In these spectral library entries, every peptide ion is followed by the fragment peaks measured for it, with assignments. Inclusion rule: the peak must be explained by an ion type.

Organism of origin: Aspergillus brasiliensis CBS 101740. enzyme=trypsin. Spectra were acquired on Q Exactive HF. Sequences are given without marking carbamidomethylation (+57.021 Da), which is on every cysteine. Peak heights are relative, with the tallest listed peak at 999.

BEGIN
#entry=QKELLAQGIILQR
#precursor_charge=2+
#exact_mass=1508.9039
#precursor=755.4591
175.119:271 <y1+>
239.150:323 <b2-H2O+>
240.132:353 <b2-NH3+>
529.347:408 <y4+>
699.442:429 <y6+>
746.459:553 <precursor-H2O++>
827.506:387 <y7+>
898.539:999 <y8+>
1011.632:750 <y9+>
1253.745:856 <y11+>
END
Confidence in the match: 99%